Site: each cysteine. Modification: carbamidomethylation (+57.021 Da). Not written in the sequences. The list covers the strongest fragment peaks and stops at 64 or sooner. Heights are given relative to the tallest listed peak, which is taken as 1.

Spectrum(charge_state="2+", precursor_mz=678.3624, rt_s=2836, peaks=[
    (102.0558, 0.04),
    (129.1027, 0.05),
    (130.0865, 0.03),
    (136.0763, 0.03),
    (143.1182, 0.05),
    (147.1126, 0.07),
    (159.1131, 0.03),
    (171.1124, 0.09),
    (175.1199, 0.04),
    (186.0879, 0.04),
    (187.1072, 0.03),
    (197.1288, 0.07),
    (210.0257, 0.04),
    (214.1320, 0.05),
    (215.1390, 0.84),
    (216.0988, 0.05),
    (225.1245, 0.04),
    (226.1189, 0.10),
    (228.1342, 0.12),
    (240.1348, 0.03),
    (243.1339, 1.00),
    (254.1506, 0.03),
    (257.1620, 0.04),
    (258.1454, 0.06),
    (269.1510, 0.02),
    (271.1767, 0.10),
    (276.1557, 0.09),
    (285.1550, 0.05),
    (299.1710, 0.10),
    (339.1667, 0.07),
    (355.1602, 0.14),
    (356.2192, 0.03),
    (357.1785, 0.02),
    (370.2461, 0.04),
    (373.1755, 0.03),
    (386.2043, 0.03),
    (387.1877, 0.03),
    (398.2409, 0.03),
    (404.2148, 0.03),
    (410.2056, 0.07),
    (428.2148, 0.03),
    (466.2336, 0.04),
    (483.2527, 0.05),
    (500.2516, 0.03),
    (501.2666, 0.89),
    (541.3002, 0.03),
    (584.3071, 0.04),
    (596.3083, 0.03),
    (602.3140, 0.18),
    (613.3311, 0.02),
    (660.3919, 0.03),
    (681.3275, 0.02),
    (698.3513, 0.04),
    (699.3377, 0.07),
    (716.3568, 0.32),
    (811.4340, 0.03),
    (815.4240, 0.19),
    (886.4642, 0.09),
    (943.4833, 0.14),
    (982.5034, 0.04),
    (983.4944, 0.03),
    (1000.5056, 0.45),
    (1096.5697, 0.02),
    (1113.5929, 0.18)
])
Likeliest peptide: LELGGAVNTPQEK (confidence 99%)
Mods: none | Chemical formula: C58H98N16O21 | Calculated monoisotopic mass: 1354.7092 Da | Bond coverage: 11 of 12 | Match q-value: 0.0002 | Taxon: Mus musculus | Order not shown by the fragments: L1-E2
Identified fragments:
- immonium E, 102.0558
- y_1-H2O, 129.1027
- y_1-NH3, 130.0865
- internal LG-CO, 143.1182
- y_1, 147.1126
- internal LG, 171.1124
- internal GGA, 186.0879
- a_2, 215.1390
- internal NT, 216.0988
- b_2-H2O, 225.1245
- internal PQ, 226.1189
- internal LGG, 228.1342
- b_2, 243.1339
- y_2-H2O, 258.1454
- y_2, 276.1557
- internal AVN, 285.1550
- internal LGGA, 299.1710
- internal PQE, 355.1602
- b_3, 356.2192
- internal ELGG, 357.1785
- y_3-H2O, 386.2043
- y_3-NH3, 387.1877
- y_3, 404.2148
- y_4-H2O, 483.2527
- y_4, 501.2666
- b_6, 541.3002
- y_5-H2O, 584.3071
- y_5, 602.3140
- y_6-H2O, 698.3513
- y_6-NH3, 699.3377
- y_6, 716.3568
- y_7, 815.4240
- y_8, 886.4642
- y_9, 943.4833
- y_10-H2O, 982.5034
- y_10, 1000.5056
- y_11-NH3, 1096.5697
- y_11, 1113.5929

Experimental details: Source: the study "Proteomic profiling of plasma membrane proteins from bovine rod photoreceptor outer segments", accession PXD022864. Organisms in this study: Bos taurus and Mus musculus. The sample: material: retina serial section; section number: 2. Proteins were proteolysed with trypsin. For these measurements the instrument was Q Exactive HF and fragmentation was done by HCD.